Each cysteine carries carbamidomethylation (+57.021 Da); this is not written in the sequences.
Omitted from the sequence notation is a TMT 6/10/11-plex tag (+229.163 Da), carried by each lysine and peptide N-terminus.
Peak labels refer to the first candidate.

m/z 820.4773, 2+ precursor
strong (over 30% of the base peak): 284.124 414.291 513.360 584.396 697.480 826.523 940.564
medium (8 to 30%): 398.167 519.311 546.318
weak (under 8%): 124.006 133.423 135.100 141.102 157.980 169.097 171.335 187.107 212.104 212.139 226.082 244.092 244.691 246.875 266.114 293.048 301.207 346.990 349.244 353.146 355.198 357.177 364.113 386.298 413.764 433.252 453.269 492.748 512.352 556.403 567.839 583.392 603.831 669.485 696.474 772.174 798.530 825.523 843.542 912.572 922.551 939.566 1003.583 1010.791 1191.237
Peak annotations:
301.21 b1
414.29 b2
513.36 b3
584.40 b4
697.48 b5
826.52 b6
940.56 b7
922.55 b7-H2O
386.30 a2
556.40 a4
669.49 a5
798.53 a6
912.57 a7
141.10 int(PA-CO)
169.10 int(PA)
187.11 int(VS)
212.10 int(NP)
226.08 int(EN-H2O)
244.09 int(EN)
284.12 int(PAD)
357.18 int(IEN)
398.17 int(NPAD)
Sequences that fit:
1. AIVAIENPADVSVI: 99%
Elemental formula: C71[13C]4H127N16[15N]O23
Theoretical neutral mass: 1638.9395 Da
Intensity explained: 83%
Residues whose order the peaks leave open: P8-I14

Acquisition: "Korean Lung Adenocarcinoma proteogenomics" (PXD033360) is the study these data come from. The sample originates from Homo sapiens. Recorded for this sample: material: lung tissue; clinical group: never-smoker lung adenocarcinoma without EGFR or ALK alteration; extract: tryptic peptides, high-pH reversed-phase fraction, global proteome; fraction: 15. Protein digestion was performed with trypsin. Data were collected with HCD fragmentation on Q Exactive.